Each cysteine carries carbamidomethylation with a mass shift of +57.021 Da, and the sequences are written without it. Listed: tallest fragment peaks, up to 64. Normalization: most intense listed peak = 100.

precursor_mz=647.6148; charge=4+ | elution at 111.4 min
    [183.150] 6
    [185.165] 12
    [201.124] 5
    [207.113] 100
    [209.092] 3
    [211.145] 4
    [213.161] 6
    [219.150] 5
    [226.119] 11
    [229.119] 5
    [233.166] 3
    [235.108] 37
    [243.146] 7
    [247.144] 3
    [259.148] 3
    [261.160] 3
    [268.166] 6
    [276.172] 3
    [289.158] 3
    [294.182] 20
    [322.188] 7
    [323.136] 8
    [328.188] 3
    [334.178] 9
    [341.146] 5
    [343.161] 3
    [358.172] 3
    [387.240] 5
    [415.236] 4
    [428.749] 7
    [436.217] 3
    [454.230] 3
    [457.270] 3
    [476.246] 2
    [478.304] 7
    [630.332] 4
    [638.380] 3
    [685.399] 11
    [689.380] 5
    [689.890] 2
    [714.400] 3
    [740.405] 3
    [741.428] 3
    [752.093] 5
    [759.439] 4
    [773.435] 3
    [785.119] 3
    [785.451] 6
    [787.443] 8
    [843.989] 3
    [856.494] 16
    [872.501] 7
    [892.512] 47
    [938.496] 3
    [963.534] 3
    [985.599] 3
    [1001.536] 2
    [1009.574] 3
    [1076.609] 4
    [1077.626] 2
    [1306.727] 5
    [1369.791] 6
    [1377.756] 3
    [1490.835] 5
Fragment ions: y2 +FK 294.182 | y4 +AL 478.304 | y12 1369.791 | y12^2+ 685.399 | y12^3+ 457.270 | y14^2+ +GF 787.443 | y15^2+ +L 843.989 | y16^2+ +P 892.512 | y19^3+ +DNK 714.400 | y20^3+ +L 752.093 | y21^3+ +V 785.119 | b2 +SF 235.108 | b3 +V 334.178 | y2-H2O 276.172 | a2 207.113 | PL-CO internal 183.150 | VL-CO internal 185.165 | LD-CO internal 201.124 | PL internal 211.145 | VL internal 213.161 | FV-CO internal 219.150 | LD internal 229.119 | LF-CO internal 233.166 | NK internal 243.146 | FV internal 247.144 | LF internal 261.160 | PLG internal 268.166 | VLD internal 328.188 | LDN internal 343.161 | DNK internal 358.172 | PLGF internal 415.236 | y21^3+ M+1 785.451
Candidate: SFVLDNKPLGFPLDRPVVDALFK
Match confidence: 0.90
PTMs: none
Formula: C123H191N29O32
Calculated mass: 2586.4210 Da
Precursor error: +3.5 ppm
Precursor neutral mass: 2586.430 Da
Termini: one end was not made by the enzyme

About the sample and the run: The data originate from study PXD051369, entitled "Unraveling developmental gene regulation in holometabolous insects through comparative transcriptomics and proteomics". Sample: Bombyx mori. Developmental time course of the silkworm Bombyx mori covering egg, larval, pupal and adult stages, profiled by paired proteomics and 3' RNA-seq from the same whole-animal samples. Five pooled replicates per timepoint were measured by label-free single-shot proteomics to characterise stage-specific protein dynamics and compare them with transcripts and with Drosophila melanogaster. The sample: material: whole animal; time: pupa, day 3 post-pupation; stage: pupa. The protein sample was treated with trypsin for digestion. Fragment spectra were generated by HCD and measured on Orbitrap Exploris 480.